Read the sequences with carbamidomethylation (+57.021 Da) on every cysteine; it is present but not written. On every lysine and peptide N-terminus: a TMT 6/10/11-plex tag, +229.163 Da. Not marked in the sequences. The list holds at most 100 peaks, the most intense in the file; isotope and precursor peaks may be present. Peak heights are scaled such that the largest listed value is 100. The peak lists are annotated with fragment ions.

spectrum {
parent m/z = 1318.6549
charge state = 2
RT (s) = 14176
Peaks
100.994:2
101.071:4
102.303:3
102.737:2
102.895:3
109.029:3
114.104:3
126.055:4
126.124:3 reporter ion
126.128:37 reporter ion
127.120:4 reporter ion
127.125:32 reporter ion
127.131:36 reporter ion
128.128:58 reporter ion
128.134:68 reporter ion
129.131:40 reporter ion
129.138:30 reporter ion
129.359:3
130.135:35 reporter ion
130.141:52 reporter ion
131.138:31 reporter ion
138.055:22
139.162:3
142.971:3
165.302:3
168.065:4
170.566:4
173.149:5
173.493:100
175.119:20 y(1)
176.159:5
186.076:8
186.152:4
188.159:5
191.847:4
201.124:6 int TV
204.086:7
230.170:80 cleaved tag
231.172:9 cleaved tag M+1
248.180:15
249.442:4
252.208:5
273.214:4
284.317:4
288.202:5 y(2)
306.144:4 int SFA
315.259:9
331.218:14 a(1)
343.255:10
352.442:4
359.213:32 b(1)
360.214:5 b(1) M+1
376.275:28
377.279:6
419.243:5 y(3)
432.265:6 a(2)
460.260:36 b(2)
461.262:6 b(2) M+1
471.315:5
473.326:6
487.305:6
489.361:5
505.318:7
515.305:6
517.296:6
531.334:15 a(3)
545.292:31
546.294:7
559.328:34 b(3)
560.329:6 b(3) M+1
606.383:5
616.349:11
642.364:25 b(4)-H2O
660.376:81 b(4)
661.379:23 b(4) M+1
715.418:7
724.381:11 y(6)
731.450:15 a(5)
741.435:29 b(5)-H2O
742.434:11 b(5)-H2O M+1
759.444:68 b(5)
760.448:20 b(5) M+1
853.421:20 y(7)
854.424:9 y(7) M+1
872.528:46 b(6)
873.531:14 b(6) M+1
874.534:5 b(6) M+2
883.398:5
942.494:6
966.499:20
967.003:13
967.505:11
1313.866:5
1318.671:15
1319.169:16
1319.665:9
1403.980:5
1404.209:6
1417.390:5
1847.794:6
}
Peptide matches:
- ETVTVLPGASYFSSDESFAMIR: firm
Formula: C115[13C]4H183N26[15N]O38S
Mass error: -3.4 ppm
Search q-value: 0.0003
Observed mass: 2635.295 Da
Order not fixed by the main ion series: P7-D15, S17-A19

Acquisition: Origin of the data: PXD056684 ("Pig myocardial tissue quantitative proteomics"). The biological source of the sample is Sus scrofa domesticus. Experimental condition: strain: Large White; material: myocardial tissue. Enzyme: trypsin. Tandem mass spectra were obtained on Orbitrap Fusion by means of HCD fragmentation.